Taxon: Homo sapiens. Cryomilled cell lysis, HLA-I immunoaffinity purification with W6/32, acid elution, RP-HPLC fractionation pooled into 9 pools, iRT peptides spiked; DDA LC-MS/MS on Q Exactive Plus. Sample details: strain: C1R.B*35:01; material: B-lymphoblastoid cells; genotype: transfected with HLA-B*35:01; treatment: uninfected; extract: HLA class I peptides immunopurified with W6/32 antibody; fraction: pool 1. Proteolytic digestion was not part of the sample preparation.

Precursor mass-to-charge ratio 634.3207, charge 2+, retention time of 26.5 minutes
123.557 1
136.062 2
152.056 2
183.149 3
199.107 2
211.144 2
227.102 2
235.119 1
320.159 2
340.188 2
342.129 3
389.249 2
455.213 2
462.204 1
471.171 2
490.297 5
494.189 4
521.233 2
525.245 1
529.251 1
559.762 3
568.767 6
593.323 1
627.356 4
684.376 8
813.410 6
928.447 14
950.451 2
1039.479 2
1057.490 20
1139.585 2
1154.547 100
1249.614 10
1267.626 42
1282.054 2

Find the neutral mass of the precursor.
1266.627 Da, which is the difference m/z − 1.00728 multiplied by 2.

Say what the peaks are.
1154.547 is y10+, 1267.626 is precursor+, 1057.490 is y9+, 928.447 is y8+, 684.376 is y6+, 568.767 is b10++, 490.297 is y4+, 627.356 is y5+, 559.762 is b10-H2O++, 342.129 is int. PED, 183.149 is a2+, 211.144 is b2+, 199.107 is int. PE-CO, 1039.479 is y9-H2O+, 389.249 is y3+, 227.102 is int. PE, 471.171 is int. PEDE, 455.213 is b4+, 340.188 is b3+, 529.251 is y9++

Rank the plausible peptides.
{"LPEDEGHTRTL": 0.99}

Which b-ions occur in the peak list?
b2, b3, b4 and b10.

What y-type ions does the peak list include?
y3, y4, y5, y6, y8, y9 and y10.